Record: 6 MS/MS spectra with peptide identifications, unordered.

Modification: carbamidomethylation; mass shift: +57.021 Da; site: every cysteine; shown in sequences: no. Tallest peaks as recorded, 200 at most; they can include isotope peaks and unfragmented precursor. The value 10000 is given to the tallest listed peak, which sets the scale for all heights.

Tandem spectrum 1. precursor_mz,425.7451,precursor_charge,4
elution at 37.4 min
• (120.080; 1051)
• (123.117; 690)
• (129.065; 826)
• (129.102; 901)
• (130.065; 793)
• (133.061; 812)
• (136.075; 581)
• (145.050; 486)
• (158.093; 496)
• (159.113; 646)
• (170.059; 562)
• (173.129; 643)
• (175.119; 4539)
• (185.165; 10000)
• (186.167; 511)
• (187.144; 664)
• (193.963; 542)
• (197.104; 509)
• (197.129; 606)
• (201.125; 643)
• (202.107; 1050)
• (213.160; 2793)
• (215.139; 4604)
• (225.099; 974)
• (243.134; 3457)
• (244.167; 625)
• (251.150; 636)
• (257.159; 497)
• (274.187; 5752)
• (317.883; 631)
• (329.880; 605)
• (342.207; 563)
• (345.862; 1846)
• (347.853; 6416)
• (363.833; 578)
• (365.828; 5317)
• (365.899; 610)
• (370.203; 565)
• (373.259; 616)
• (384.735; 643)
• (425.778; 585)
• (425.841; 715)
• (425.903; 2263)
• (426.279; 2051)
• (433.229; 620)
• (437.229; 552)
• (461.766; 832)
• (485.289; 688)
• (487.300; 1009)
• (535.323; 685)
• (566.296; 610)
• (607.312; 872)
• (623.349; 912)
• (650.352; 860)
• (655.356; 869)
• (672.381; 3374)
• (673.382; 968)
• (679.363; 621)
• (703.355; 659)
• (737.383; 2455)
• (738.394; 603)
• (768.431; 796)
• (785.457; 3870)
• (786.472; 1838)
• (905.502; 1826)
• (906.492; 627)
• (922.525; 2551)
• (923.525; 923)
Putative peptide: LVLEVSHHLGQNVVR
How sure: 99%
Lower-ranked matches: none close
Peak identities: 185.165 a2, 274.187 y2, 215.139 internal-LE-CO, 175.119 y1, 785.457 y7, 243.134 internal-LE, 672.381 y6, 213.160 b2, 922.525 y8, 905.502 y8-NH3, 487.300 y4, 225.099 internal-SH, 673.382 y6 isotope, 923.525 y8 isotope, 623.349 y11^2, 655.356 y6-NH3, 461.766 y8^2, 768.431 y7-NH3, 251.150 internal-HL, 679.363 y12-NH3^2, 373.259 y3, 186.167 a2 isotope, 197.104 internal-SH-CO, 257.159 y2-NH3, 158.093 y1-NH3

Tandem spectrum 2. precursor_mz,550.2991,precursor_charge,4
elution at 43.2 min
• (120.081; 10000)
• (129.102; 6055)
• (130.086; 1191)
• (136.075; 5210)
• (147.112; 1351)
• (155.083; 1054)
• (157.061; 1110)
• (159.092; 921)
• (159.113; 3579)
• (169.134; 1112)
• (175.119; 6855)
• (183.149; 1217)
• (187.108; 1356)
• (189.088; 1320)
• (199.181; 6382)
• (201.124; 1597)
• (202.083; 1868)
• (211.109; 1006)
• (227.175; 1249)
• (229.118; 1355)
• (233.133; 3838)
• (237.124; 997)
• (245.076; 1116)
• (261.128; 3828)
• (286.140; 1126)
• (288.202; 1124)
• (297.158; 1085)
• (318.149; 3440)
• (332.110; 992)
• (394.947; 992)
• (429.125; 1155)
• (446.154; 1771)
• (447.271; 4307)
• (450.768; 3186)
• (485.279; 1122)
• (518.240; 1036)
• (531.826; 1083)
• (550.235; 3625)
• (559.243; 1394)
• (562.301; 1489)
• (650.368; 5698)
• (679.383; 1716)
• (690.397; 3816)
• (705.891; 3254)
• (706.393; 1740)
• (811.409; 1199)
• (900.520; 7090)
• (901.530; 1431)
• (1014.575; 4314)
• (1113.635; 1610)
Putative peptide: IINSDEVQSVVNPIKDGSKR
How sure: 90%
Lower-ranked matches: none close
Peak identities: 900.520 y8, 175.119 y1, 199.181 a2, 650.368 y12^2, 1014.575 y9, 447.271 y4, 690.397 y6, 159.113 internal-SV-CO, 705.891 y13-NH3^2, 450.768 y8^2, 202.083 internal-NS, 446.154 internal-NSDE, 706.393 y13-NH3^2 isotope, 1113.635 y10, 201.124 internal-EV-CO, 562.301 y5, 901.530 y8 isotope, 187.108 internal-SV, 229.118 internal-EV, 227.175 b2, 245.076 internal-DE, 211.109 internal-EV-H2O, 332.110 internal-SDE

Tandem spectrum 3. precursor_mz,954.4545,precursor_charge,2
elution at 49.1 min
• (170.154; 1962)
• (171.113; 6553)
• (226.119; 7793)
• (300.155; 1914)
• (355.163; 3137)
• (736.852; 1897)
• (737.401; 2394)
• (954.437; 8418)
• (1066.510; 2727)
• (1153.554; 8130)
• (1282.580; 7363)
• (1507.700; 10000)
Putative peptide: VAETPQESAEEIQSYAR
How sure: 90%
Lower-ranked matches: none close
Peak identities: 1507.700 y13, 1153.554 y10, 226.119 internal-PQ, 1282.580 y11, 171.113 b2, 355.163 internal-PQE, 1066.510 y9, 737.401 y6, 300.155 b3

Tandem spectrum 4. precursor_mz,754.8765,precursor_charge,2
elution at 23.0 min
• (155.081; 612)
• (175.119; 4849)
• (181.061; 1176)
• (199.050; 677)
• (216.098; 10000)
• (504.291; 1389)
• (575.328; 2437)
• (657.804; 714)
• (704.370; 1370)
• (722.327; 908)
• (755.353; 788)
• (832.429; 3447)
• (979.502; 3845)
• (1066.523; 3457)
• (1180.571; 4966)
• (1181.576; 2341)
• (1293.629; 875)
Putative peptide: SQLNSFQEASGGKR
How sure: 99%
Lower-ranked matches: none close
Peak identities: 216.098 b2, 1180.571 y11, 175.119 y1, 979.502 y9, 1066.523 y10, 832.429 y8, 575.328 y6, 1181.576 y11 isotope, 504.291 y5, 704.370 y7

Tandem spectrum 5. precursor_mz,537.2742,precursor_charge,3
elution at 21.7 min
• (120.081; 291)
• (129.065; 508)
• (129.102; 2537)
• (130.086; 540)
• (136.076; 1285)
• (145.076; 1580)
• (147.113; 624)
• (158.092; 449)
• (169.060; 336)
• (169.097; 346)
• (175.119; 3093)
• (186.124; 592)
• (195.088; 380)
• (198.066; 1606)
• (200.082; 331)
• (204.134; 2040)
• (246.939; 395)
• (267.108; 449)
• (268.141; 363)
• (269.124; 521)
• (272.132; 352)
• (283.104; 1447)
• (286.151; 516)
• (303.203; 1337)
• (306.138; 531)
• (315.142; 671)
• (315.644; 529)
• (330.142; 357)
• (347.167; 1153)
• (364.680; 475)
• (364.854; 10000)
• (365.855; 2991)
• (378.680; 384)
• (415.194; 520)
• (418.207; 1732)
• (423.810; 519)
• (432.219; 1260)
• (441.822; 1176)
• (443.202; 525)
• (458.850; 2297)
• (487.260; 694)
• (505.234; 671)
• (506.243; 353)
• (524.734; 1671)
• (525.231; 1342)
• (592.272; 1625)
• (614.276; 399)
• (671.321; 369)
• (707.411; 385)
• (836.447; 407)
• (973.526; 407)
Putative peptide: QGNVTHHEYIQVGK
How sure: 90%
Lower-ranked matches: none close
Peak identities: 129.102 y1-H2O, 204.134 y2, 524.734 b9-H2O^2, 283.104 b3-NH3, 525.231 b9-H2O^2 isotope, 303.203 y3, 136.076 immonium Y, 487.260 y8^2, 147.113 y1, 186.124 y2-H2O, 130.086 y1-NH3, 443.202 b8-H2O^2, 158.092 a2, 836.447 y7, 707.411 y6, 378.680 b7-H2O^2, 272.132 a3, 169.060 b2-NH3

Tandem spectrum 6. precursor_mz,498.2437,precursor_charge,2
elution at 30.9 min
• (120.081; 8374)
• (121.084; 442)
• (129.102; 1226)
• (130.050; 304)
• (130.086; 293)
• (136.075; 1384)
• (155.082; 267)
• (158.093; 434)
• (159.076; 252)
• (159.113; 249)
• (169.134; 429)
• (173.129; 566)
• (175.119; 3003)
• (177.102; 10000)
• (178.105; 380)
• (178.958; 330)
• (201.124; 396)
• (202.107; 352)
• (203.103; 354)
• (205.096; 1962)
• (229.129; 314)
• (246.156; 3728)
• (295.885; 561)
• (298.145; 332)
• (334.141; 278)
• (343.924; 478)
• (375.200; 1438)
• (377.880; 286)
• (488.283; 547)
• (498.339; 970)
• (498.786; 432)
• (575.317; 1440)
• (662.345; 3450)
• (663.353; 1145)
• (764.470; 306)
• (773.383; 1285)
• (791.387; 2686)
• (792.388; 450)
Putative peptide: GFESSIEAR
How sure: 99%
Lower-ranked matches: none close
Peak identities: 177.102 a2, 120.081 immonium F, 246.156 y2, 662.345 y6, 175.119 y1, 791.387 y7, 205.096 b2, 575.317 y5, 375.200 y3, 773.383 y7-H2O, 663.353 y6 isotope, 173.129 internal-SI-CO, 488.283 y4, 792.388 y7 isotope, 121.084 immonium F isotope, 158.093 y1-NH3, 201.124 internal-SI, 178.105 a2 isotope, 229.129 y2-NH3, 334.141 b3

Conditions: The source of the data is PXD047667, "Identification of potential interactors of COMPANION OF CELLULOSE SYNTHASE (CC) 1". Taxonomy: Arabidopsis thaliana. Immunoprecipitation-mass spectrometry to identify proteins interacting with COMPANION OF CELLULOSE SYNTHASE 1 (CC1), a cellulose synthase complex component that maintains cellulose synthesis under salt stress. GFP-CC1 expressed in the cc1cc2 double mutant was pulled down with anti-GFP beads, with the plasma membrane marker GFP-Lti6b as negative control. Experimental condition: material: seedlings; time: 10 days growth; medium: liquid half-strength Murashige and Skoog with 1% sucrose; extract: microsomal fraction, anti-GFP immunoprecipitation. Proteins were subjected to digestion with trypsin. Fragmentation: HCD; instrument: Q Exactive HF.